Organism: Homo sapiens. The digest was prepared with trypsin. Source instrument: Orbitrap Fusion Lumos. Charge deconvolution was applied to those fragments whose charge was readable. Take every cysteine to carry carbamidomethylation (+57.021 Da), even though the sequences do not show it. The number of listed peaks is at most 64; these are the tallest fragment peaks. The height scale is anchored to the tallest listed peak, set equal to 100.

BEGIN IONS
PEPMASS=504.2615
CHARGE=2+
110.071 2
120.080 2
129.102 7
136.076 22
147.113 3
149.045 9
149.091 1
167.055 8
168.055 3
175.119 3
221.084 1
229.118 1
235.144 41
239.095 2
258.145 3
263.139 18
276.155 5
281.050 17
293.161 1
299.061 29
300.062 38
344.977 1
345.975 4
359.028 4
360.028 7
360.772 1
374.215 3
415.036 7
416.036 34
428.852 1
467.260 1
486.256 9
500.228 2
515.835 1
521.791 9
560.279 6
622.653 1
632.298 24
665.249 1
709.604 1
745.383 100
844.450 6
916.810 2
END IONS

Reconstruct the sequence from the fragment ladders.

The precursor appears at m/z 504.2615 with charge 2+; its neutral mass is 1006.508 Da.

y-ion ladder, read starting at the C-terminus, from H2O plus a proton (19.018):
y1 175.119: +156.101 = R
y3 374.215: +199.096 = possibly A + Q
y5 632.298: +258.083 = tentatively E + E
y6 745.383: +113.085 = L/I
y7 844.450: +99.067 = V
Beyond the last y ion, up to the whole peptide (MH+): 163.07 = Y

What the steps support is YVL[gap 258.083][gap 199.096]R; they leave the rest open. Leu and Ile weigh the same, so both are written L.

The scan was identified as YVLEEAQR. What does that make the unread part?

Gap 258.083 -> EE (258.085)
Gap 199.096 -> AQ (199.096)
The whole peptide comes to 1006.508 Da, against 1006.508 measured.

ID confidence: 0.98
Ion assignments: [(136.076, "Y immonium"), (175.119, "y1"), (235.144, "a2"), (263.139, "b2"), (374.215, "y3"), (632.298, "y5"), (745.383, "y6"), (844.450, "y7")]